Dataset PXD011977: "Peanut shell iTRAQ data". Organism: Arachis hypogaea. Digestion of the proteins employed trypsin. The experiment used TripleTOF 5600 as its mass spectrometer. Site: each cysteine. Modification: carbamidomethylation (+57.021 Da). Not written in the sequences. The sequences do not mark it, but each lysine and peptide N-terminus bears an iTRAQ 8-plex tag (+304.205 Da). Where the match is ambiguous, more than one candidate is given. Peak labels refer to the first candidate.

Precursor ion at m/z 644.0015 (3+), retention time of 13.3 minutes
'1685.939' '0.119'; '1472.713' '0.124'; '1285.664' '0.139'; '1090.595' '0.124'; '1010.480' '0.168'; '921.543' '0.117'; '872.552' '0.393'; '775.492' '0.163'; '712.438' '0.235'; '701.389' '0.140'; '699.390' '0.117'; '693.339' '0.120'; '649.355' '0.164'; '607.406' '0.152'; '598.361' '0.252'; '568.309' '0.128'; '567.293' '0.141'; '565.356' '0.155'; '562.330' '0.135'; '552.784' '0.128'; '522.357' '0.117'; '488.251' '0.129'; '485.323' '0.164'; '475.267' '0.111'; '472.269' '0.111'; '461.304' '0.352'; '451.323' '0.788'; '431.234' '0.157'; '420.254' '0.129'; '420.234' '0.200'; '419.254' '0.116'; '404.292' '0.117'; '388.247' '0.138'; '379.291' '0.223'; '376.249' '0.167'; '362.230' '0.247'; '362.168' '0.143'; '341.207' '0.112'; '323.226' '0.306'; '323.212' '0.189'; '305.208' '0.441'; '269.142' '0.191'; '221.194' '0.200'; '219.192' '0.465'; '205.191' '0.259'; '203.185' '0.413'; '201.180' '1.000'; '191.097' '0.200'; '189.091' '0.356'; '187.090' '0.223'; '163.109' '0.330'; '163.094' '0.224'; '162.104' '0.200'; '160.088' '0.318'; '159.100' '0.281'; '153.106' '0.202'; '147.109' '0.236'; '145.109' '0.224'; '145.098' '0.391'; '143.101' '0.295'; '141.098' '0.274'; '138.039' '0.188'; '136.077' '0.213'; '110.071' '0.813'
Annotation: 451.323 y(1); 565.356 y(2); 712.438 y(3); 420.234 b(1); 1010.480 b(6); 567.293 y(7)-NH3^2; 110.071 H immonium
Best hit: DFVNDDAHFNK, probability 95%
PTMs: only the fixed ones; Molecular formula: C72[13C]14H128N22[15N]2O26; Theoretical neutral mass: 1928.9842 Da; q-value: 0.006